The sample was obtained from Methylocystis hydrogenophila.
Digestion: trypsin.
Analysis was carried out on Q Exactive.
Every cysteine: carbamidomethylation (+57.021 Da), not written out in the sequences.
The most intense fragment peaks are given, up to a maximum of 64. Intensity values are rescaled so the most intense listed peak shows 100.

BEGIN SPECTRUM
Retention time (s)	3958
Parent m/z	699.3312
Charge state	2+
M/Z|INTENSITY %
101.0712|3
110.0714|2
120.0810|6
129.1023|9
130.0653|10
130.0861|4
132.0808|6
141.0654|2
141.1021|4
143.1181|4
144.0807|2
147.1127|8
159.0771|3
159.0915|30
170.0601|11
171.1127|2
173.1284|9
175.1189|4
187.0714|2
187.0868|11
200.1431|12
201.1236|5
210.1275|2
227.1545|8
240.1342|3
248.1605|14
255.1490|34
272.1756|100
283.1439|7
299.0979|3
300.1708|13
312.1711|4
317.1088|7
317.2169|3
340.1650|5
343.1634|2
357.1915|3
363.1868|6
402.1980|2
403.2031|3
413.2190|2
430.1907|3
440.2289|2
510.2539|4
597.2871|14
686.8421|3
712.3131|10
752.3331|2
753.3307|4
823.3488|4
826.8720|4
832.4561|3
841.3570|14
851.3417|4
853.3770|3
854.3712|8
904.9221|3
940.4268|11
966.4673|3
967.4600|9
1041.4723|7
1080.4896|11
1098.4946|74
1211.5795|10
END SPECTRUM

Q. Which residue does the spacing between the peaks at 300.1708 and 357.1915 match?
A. The separation is 57.0207, consistent with glycine (G) at residue mass 57.0215.

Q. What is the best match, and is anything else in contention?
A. WIGTVEDSFDTK [99%]

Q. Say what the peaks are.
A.
* 147.1127 = y(1)
* 248.1605 = y(2)
* 363.1868 = y(3)
* 510.2539 = y(4)
* 597.2871 = y(5)
* 712.3131 = y(6)
* 841.3570 = y(7)
* 940.4268 = y(8)
* 1041.4723 = y(9)
* 1098.4946 = y(10)
* 1211.5795 = y(11)
* 300.1708 = b(2)
* 357.1915 = b(3)
* 129.1023 = y(1)-H2O
* 130.0861 = y(1)-NH3
* 823.3488 = y(7)-H2O
* 1080.4896 = y(10)-H2O
* 440.2289 = b(4)-H2O
* 272.1756 = a(2)
* 141.0654 = int(GT-H2O)
* 143.1181 = int(IG-CO)
* 159.0771 = int(GT)
* 171.1127 = int(IG)
* 173.1284 = int(TV-CO)
* 201.1236 = int(TV)
* 120.0810 = Imm-F
* 159.0915 = Imm-W

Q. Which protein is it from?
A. Glutamate synthase large subunit (gltB, A0ABX6ELV5, Methylocystis rosea), residues 598 to 609; it is shared, with other genes numbering 1.

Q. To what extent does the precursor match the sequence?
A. With a calculated m/z of 699.3328, the error comes to -2.3 ppm.

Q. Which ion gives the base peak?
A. m/z 272.1756 corresponds to a(2), i.e. the first 2 residues (WI), charge 1+, minus CO.